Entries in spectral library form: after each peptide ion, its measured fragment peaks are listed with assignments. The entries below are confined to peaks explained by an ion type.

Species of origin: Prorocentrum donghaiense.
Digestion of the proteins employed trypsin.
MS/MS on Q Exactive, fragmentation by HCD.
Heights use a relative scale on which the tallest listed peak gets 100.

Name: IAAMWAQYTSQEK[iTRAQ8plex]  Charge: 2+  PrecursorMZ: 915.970
101.071 13 imm Q
104.053 24 imm M
136.075 5 imm Y
157.133 17 a2
159.091 59 imm W
185.128 81 b2
200.102 7 int AQ
230.128 5 int WA-CO
256.165 100 b3
258.122 13 int WA
274.121 11 int AAM
290.131 16 int MW-CO
305.210 18 tag ion
318.126 19 int MW
359.208 6 a4
386.182 13 int WAQ
387.204 6 b4
389.163 15 int AMW
451.313 52 y1
460.199 21 int AAMW
573.284 6 b5
580.357 24 y2
644.319 12 b6
708.416 12 y3
795.445 25 y4
896.492 38 y5
1059.554 26 y6
1170.599 11 y7-NH3
1187.610 11 y7
1258.641 20 y8
1444.729 5 y9
Conf.: 0.99

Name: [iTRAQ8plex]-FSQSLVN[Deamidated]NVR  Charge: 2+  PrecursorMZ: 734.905
101.071 12 imm Q
158.092 13 y1-NH3
175.119 82 y1
257.162 6 y2-NH3
305.209 40 tag ion
371.201 7 y3-NH3
388.229 100 y3
424.282 16 a1
452.272 34 b1
503.253 7 y4
521.295 7 b2-H2O
602.321 12 y5
667.366 12 b3
715.409 6 y6
726.397 16 prec-NH3^2
754.396 13 b4
802.438 18 y7
867.477 14 b5
930.501 6 y8
1017.527 51 y9
1081.573 11 b7
Conf.: 0.99

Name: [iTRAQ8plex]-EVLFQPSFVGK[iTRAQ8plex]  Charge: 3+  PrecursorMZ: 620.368
101.071 21 imm Q
129.103 7 int VG-CO
157.097 19 int VG
167.082 22 int PS-H2O
185.092 13 int PS
276.135 14 int FQ
305.210 21 tag ion
314.151 12 int PSF-H2O
332.160 10 int PSF
434.253 61 b1
451.317 41 y1
505.330 15 a2
508.337 94 y2
533.321 85 b2
607.406 30 y3
618.405 7 a3
646.405 100 b3
754.473 10 y4
765.478 9 a4
793.475 33 b4
841.503 8 y5
921.537 30 b5
938.555 23 y6
Conf.: 0.99